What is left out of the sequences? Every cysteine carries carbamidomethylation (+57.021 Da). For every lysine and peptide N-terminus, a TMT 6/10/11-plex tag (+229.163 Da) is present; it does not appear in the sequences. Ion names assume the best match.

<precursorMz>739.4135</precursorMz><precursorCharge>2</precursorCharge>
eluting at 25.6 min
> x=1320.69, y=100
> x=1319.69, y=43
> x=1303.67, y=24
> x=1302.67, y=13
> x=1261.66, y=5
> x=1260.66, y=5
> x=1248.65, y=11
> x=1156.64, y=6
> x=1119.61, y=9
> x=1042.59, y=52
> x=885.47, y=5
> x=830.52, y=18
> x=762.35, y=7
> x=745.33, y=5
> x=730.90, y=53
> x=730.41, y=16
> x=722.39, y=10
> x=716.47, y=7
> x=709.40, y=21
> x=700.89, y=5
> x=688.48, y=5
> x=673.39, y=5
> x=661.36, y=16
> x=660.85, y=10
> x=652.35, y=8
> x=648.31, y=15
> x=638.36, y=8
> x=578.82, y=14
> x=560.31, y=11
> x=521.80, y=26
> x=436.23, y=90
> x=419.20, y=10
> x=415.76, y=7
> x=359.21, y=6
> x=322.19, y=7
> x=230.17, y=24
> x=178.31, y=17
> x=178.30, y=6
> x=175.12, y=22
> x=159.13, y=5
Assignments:
- 175.12: y1
- 322.19: y2
- 436.23: y3
- 648.31: y5
- 762.35: y6
- 1119.61: y7
- 560.31: y7^2
- 359.21: b1
- 716.47: b2
- 830.52: b3
- 1042.59: b5
- 521.80: b5^2
- 1156.64: b6
- 578.82: b6^2
- 652.35: b7^2
- 419.20: y3-NH3
- 745.33: y6-NH3
- 688.48: a2
- 730.41: parent-H2O^2
- 730.90: parent-NH3^2
- 230.17: tag ion
Top hit: EKNPDNFR
Posterior probability: 99%
Modifications: only the fixed ones; Chemical formula: C59[13C]8H106N16[15N]2O19; Error: +2.3 ppm; Explained intensity: 57%; Bonds covered: 6 of 7; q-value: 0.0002; Observed mass: 1476.812 Da

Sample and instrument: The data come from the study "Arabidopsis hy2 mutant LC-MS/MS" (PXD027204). organism=Arabidopsis thaliana. The sample: strain: Col-4; material: seedlings; genotype: wild type; medium: half-strength Murashige and Skoog, 1% sucrose, agar; fraction: 5. Digestion: trypsin. Acquired on Orbitrap Fusion Lumos with HCD.